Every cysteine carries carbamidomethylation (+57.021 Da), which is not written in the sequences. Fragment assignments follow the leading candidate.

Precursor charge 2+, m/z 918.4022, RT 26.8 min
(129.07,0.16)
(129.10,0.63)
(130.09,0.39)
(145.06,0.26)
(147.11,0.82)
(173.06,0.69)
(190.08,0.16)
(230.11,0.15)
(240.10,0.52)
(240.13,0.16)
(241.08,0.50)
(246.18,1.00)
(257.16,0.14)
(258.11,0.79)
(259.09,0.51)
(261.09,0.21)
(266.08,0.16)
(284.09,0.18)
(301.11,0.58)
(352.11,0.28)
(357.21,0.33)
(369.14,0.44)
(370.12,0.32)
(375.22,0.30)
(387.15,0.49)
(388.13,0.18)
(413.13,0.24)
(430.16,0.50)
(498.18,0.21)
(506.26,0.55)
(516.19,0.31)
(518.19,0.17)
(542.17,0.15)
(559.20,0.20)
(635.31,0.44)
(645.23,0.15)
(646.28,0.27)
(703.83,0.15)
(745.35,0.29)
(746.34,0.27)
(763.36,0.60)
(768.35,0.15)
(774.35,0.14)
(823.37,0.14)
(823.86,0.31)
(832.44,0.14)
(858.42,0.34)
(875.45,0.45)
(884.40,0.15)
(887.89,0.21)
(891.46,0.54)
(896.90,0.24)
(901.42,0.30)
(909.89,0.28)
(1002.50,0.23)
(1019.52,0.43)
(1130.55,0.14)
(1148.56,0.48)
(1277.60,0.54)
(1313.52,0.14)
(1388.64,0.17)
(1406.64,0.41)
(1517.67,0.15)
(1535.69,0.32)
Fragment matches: [(129.10, "y1-H2O"), (130.09, "y1-NH3"), (145.06, "a1"), (147.11, "y1"), (173.06, "b1"), (230.11, "int QE-CO"), (240.10, "int QE-H2O"), (241.08, "int EE-H2O"), (246.18, "y2"), (257.16, "int QK"), (258.11, "int QE"), (259.09, "int EE"), (261.09, "int EM"), (284.09, "b2-NH3"), (301.11, "b2"), (357.21, "y3-H2O"), (369.14, "int QEE-H2O"), (370.12, "int EEE-H2O"), (375.22, "y3"), (387.15, "int QEE"), (388.13, "int EEE"), (413.13, "b3-NH3"), (430.16, "b3"), (506.26, "y4"), (516.19, "int QEEE"), (518.19, "int QEME"), (542.17, "b4-NH3"), (559.20, "b4"), (635.31, "y5"), (703.83, "y11++"), (745.35, "y6-H2O"), (746.34, "y6-NH3"), (763.36, "y6"), (768.35, "y12++"), (823.37, "y13-H2O++"), (823.86, "y13-NH3++"), (891.46, "y7"), (909.89, "precursor-NH3++"), (1002.50, "y8-NH3"), (1019.52, "y8"), (1130.55, "y9-H2O"), (1148.56, "y9"), (1277.60, "y10"), (1313.52, "b10-NH3"), (1388.64, "y11-H2O"), (1406.64, "y11"), (1517.67, "y12-H2O"), (1535.69, "y12")]
Top candidate: [Carbamyl]-EQEEEEQKQEMEVK
ID confidence: very high, 99%
Other contenders: none found
Formula: C73H118N20O33S | Precursor mass error: +0.4 ppm | Share of listed intensity explained: 83% | Bonds covered: 13 of 13 | Protein: Pinin (PNN, Q9H307) | Organism: Homo sapiens | Measured neutral mass: 1834.790 Da | Stretches of unproven order: none

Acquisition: organism=Homo sapiens. The digesting enzyme was trypsin. Ion dissociation was performed by HCD.